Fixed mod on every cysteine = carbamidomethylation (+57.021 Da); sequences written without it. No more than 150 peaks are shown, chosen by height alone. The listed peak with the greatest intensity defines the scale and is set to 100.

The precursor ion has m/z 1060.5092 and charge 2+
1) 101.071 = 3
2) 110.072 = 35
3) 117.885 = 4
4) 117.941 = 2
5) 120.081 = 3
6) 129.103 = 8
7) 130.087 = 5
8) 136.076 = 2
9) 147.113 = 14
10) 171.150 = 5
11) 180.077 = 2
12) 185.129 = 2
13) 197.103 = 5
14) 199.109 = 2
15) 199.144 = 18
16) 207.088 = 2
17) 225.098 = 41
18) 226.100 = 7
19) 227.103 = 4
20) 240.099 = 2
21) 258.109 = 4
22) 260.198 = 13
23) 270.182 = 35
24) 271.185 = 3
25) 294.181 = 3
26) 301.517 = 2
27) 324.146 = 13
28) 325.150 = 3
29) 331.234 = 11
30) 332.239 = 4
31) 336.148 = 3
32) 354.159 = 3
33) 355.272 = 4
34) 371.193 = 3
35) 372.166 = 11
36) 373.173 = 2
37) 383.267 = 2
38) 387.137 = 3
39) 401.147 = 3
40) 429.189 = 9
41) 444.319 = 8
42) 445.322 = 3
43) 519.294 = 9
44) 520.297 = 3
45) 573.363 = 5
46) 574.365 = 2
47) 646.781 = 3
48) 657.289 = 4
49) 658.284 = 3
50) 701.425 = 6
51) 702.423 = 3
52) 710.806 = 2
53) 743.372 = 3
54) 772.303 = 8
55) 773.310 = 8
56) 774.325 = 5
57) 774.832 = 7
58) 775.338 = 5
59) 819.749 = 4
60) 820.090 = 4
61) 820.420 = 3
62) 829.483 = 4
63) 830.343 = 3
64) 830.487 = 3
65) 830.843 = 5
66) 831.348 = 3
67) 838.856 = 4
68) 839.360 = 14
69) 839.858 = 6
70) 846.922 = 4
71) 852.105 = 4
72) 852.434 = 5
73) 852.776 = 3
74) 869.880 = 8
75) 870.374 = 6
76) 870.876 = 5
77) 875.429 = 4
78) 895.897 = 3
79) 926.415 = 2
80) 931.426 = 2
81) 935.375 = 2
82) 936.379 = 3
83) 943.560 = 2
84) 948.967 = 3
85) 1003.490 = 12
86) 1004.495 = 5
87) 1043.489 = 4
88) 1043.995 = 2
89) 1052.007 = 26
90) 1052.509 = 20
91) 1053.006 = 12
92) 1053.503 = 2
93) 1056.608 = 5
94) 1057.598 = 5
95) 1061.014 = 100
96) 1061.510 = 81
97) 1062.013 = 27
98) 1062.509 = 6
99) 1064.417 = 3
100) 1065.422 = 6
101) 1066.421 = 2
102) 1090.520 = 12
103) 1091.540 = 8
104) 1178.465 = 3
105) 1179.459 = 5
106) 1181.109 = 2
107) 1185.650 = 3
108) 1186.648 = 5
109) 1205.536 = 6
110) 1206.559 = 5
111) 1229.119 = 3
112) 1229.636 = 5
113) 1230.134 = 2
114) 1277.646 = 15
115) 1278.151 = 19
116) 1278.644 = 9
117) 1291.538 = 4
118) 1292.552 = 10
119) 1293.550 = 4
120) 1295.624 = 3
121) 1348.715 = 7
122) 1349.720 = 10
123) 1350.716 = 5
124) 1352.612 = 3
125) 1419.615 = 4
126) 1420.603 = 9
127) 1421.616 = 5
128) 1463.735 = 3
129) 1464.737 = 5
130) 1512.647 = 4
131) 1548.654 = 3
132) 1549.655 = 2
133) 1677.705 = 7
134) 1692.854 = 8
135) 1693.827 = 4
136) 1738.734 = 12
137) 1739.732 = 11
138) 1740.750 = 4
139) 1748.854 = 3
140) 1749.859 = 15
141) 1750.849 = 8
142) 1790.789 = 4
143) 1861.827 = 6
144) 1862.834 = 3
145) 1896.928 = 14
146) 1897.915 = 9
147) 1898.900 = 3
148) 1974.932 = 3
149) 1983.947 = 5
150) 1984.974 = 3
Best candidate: HSFGPMDYENLQQELALK (99%)
Modified residues: none
Theoretical neutral mass: 2119.0044 Da
Precursor error: -0.3 ppm
Intensity explained: 33%
Organism: Gallus gallus
Ions assigned:
- 225.098: b2
- 110.072: Imm-H
- 1052.007: precursor-NH3++
- 1052.509: precursor-NH3++ 13C
- 147.113: y1
- 260.198: y2
- 1053.006: precursor-NH3++ 13C2
- 372.166: b3
- 331.234: y3
- 1349.720: y11 13C
- 429.189: b4
- 129.103: y1-H2O
- 772.303: b7
- 773.310: b7 13C
- 444.319: y4
- 1348.715: y11
- 226.100: b2 13C
- 701.425: y6
- 573.363: y5
- 130.087: y1-NH3
- 830.843: b14-NH3++ 13C
- 1350.716: y11 13C2
- 197.103: a2
- 1056.608: y9
- 1419.615: b12
- 1291.538: b11
- 657.289: b6
- 829.483: y7
- 838.856: b14++
- 332.239: y3 13C
- 354.159: b3-H2O
- 1748.854: y15
- 1178.465: b10
- 101.071: Imm-Q
- 830.487: y7 13C
- 120.081: Imm-F
- 1185.650: y10
- 702.423: y6 13C
- 445.322: y4 13C
- 371.193: internal-QEL
- 831.348: b14-NH3++ 13C2
- 1064.417: b9
- 1463.735: y12
- 830.343: b14-NH3++
- 401.147: internal-GPMD
- 373.173: b3 13C
- 207.088: b2-H2O
- 935.375: b8
- 1053.503: precursor-NH3++ 13C3
- 574.365: y5 13C
- 136.076: Imm-Y

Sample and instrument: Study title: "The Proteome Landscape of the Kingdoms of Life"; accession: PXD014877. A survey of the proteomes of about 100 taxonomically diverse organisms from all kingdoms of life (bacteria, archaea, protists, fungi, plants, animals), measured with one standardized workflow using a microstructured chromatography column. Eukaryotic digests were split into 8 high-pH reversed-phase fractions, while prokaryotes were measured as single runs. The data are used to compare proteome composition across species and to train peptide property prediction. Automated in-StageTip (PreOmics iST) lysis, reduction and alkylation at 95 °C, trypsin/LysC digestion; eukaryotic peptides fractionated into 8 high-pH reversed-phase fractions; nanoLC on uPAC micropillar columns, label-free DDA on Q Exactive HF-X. Recorded for this sample: organism: Gallus gallus; fraction: high-pH fraction 7. Cleavage enzyme: trypsin. The experiment used HCD for fragmentation.